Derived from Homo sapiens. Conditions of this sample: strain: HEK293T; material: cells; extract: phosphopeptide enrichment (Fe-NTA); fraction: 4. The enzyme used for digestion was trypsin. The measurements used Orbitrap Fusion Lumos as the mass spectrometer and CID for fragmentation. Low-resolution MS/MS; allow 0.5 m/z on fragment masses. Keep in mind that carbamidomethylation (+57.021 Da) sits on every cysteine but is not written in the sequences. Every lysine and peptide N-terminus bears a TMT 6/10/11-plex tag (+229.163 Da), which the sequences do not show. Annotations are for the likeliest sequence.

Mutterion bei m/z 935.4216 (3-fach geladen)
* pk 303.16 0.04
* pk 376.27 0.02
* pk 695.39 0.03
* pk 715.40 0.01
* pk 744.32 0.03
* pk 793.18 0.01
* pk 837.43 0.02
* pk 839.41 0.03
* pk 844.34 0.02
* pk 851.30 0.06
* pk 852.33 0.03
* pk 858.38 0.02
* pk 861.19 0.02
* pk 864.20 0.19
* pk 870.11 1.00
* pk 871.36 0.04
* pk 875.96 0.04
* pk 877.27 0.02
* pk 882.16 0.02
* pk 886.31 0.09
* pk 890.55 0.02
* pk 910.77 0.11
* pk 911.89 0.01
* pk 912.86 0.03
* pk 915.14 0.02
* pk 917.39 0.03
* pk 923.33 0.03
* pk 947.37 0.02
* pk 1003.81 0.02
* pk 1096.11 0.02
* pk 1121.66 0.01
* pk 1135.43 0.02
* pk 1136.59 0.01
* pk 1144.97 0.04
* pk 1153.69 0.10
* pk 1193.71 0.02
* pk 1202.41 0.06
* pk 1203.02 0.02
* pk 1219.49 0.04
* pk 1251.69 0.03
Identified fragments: 303.16 [y2+]; 744.32 [y10-H3PO4++]; 839.41 [b10++]; 851.30 [y11++]; 912.86 [b11++]; 923.33 [y13-H3PO4++]; 1003.81 [b13-H3PO4++]; 1144.97 [b15-H3PO4++]; 1203.02 [b16-H3PO4++]; 1219.49 [b8+]; 1251.69 [b16++]
Hits:
1) NQFLENEDTKFS(ph)LS(ph)DDQR (high, 98%)
Mods: phosphorylation on S12 and phosphorylation on S14 | Molecular formula: C108[13C]8H182N28[15N]2O46P2 | Intensity explained: 16% | Bonds covered: 5 of 17 | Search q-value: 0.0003 | Species: Homo sapiens | Stretches of unproven order: N1-E7, T9-K10, S12-D16, Q17-R18